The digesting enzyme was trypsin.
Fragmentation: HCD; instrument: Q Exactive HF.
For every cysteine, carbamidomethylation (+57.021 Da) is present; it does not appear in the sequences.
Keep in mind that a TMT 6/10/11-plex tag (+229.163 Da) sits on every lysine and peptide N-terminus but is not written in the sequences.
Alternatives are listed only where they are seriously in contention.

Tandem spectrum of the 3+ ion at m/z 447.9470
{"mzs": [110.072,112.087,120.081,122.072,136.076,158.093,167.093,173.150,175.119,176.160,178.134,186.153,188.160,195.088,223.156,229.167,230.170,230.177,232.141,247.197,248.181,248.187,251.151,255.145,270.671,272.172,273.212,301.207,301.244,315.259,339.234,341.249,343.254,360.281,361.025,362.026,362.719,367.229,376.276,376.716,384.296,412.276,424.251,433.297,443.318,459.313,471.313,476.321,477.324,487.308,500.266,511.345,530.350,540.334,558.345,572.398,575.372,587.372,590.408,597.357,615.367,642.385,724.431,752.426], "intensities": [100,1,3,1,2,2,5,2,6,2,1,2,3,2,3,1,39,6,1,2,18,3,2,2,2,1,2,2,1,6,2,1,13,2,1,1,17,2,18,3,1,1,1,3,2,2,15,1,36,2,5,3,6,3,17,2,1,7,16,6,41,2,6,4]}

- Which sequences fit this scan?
  LQSGHLTK - high

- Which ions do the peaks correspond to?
  110.07 [Imm-H], 167.09 [int GH-CO], 195.09 [int GH], 223.16 [int HL-CO], 230.17 [intact tag], 251.15 [int HL], 315.26 [a1+], 343.25 [b1+], 376.28 [y1+], 376.72 [b5++], 424.25 [b6-H2O++], 443.32 [a2+], 459.31 [y2-H2O+], 471.31 [b2+], 477.32 [y2+], 530.35 [a3+], 540.33 [b3-H2O+], 558.35 [b3+], 572.40 [y3-H2O+], 587.37 [a4+], 590.41 [y3+], 597.36 [b4-H2O+], 615.37 [b4+], 724.43 [a5+], 752.43 [b5+]